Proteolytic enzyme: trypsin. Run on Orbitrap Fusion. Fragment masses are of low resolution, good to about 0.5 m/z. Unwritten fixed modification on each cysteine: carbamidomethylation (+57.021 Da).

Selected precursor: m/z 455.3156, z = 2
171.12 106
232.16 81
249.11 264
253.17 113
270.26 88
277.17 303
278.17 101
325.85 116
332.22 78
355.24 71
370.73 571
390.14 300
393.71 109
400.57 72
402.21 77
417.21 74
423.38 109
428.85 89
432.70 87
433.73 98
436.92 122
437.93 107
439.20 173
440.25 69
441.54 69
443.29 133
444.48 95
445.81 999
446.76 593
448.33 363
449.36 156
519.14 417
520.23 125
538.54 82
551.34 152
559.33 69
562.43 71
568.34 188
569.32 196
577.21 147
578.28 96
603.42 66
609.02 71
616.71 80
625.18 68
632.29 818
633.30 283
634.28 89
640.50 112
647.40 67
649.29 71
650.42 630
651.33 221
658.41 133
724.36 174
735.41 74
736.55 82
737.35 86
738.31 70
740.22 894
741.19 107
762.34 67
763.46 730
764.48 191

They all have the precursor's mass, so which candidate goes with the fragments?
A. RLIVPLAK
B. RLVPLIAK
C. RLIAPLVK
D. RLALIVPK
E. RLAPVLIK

Answer: E

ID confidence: 95%
Peak annotations: 569.32: y5 | 640.50: y6 | 270.26: b2 | 650.42: b6 | 763.46: b7 | 355.24: y3-H2O | 253.17: b2-NH3 | 632.29: b6-H2O | 445.81: parent-H2O^2+ | 633.30: b6-H2O isotope | 651.33: b6 isotope | 764.48: b7 isotope